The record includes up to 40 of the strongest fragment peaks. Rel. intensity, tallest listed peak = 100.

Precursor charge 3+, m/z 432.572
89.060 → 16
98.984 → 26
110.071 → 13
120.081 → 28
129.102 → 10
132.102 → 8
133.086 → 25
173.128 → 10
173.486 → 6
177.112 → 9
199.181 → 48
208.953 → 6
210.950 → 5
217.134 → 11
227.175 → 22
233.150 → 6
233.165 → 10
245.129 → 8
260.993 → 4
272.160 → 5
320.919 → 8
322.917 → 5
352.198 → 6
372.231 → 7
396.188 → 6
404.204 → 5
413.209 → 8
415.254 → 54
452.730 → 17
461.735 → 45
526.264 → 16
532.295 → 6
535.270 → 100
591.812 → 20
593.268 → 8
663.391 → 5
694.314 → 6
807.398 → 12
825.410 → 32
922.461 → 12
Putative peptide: LLFPPKDDHTL
Est. probability: 0.99
Other possibilities: none found
Mods: none; Chemical formula: C61H94N14O17; Monoisotopic mass: 1294.6921 Da; Intensity explained: 66%; Backbone bonds with an ion: 6 of 10; Species: Homo sapiens; Neutral mass: 1294.694 Da
Identified fragments: {"132.102": "y1", "233.150": "y2", "825.410": "y7", "413.209": "y7++", "922.461": "y8", "461.735": "y8++", "535.270": "y9++", "591.812": "y10++", "227.175": "b2", "352.198": "y3-H2O", "807.398": "y7-H2O", "404.204": "y7-H2O++", "452.730": "y8-H2O++", "526.264": "y9-H2O++", "199.181": "a2", "217.134": "int(FP-CO)", "245.129": "int(FP)", "593.268": "int(PKDDH)", "694.314": "int(PKDDHT)", "110.071": "immonium H", "120.081": "immonium F"}

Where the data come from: This one is from Homo sapiens. Experimental condition: run type: fraction series; strain: SK-N-MC expressing HLA-A*02:01; material: cells; health: Ewing sarcoma; treatment: interferon gamma; dose: 100 IU/mL; time: 24 h; extract: HLA class I peptides (bb7.2 immunoprecipitation); fraction: 6. The workflow contained no protease digestion step. The mass spectrometer used was Orbitrap Fusion, with HCD as the fragmentation method.